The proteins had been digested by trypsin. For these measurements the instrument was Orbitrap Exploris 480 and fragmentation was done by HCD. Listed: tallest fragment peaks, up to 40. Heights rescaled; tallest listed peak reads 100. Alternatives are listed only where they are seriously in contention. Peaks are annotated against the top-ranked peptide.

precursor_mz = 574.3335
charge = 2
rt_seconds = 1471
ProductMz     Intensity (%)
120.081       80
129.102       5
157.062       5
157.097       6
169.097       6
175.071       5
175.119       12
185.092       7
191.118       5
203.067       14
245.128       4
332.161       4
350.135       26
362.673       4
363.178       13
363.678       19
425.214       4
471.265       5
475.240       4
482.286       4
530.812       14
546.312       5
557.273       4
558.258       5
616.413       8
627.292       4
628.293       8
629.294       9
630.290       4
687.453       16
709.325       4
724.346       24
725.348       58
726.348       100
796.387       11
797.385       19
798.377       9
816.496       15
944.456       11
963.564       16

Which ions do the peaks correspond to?
120.081 [Imm-F], 157.097 [a_2], 175.119 [y_1], 185.092 [b_2], 332.161 [b_3], 482.286 [y_8^2], 530.812 [y_9^2], 616.413 [y_5], 687.453 [y_6], 816.496 [y_7], 963.564 [y_8]

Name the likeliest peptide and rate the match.
SPFEASILKR
Confidence: probable, 90%
Competing matches: none
Another precursor seems to contribute: SDFAPAMYSR/2 at m/z 572.76, with 203.067 [b_2], 350.135 [b_3], 425.214 [y_3], 627.292 [y_5], 724.346 [y_6]